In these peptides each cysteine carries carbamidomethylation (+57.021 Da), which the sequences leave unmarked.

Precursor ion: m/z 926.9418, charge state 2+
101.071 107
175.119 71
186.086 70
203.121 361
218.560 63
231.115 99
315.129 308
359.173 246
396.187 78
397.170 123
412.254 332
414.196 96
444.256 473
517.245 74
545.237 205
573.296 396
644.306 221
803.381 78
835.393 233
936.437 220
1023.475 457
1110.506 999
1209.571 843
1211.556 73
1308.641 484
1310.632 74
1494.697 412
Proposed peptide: MVQGEVVSSTFDEPATR
Match confidence: almost certain, 99%
Alternative assignments: nothing close
Formula: C78H125N21O29S; Theoretical neutral mass: 1851.8673 Da; Precursor neutral mass: 1851.869 Da; Order not shown by the fragments: M1-V2, G4-E5, F11-D12, P14-T16
Labelled peaks:
m/z 175.12: y1
m/z 444.26: y4
m/z 573.30: y5
m/z 835.39: y7
m/z 936.44: y8
m/z 1023.48: y9
m/z 1110.51: y10
m/z 1209.57: y11
m/z 1308.64: y12
m/z 1494.70: y14
m/z 231.12: b2
m/z 359.17: b3
m/z 545.24: b5
m/z 644.31: b6
m/z 203.12: a2
m/z 517.25: a5
m/z 186.09: int. QG
m/z 315.13: int. QGE
m/z 414.20: int. VQGE
m/z 101.07: immonium Q

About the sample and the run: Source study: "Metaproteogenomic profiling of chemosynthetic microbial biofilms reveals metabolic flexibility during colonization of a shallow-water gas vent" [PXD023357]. Digestion of the proteins employed trypsin.